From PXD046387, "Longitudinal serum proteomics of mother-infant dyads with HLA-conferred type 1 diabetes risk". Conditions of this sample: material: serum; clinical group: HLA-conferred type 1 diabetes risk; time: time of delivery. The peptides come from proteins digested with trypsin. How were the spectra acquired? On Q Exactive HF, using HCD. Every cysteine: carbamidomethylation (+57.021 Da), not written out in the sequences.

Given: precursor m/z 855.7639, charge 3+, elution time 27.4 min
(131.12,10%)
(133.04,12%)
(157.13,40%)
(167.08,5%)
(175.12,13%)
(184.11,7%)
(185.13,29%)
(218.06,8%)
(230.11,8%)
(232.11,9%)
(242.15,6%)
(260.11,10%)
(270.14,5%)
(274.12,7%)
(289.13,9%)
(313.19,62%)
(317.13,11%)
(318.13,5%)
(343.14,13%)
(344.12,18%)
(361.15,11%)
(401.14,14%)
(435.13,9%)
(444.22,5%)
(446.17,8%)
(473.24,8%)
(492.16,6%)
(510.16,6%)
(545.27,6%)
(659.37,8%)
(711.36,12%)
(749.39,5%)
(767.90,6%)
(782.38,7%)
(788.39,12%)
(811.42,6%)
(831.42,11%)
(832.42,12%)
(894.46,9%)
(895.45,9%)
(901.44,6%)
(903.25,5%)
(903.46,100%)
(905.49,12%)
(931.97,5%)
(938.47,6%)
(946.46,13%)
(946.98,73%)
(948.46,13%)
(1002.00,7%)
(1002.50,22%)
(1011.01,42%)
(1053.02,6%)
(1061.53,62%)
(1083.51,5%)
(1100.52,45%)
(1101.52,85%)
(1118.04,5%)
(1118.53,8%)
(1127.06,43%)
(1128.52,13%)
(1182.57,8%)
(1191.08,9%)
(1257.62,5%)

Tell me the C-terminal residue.
Arginine, written R.

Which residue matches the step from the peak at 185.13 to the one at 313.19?
A difference of 128.06 is observed; it matches glutamine (Q), residue mass 128.06.

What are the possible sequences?
AIQMTQSPSSLSASVGDRVTITCR, secure, 99%

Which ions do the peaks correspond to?
y1: 175.12
y6: 749.39
y7: 905.49
y13++: 711.36
y14++: 767.90
y15++: 811.42
y17++: 903.46
y18++: 946.98
y19++: 1011.01
y20++: 1061.53
y21++: 1127.06
y22++: 1191.08
b2: 185.13
b3: 313.19
b4: 444.22
b5: 545.27
y2-NH3: 318.13
y8-H2O: 1002.50
y17-H2O++: 894.46
y18-NH3++: 938.47
y19-H2O++: 1002.00
y20-NH3++: 1053.02
y21-H2O++: 1118.04
y21-NH3++: 1118.53
y22-NH3++: 1182.57
a2: 157.13
internal TQ: 230.11
internal QM-CO: 232.11
internal IQ: 242.15
internal QM: 260.11
internal QMT-H2O: 343.14
internal QMT: 361.15
imm. C(cam): 133.04

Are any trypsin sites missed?
After R18; 1 in total.

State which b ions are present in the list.
b2, b3, b4 and b5.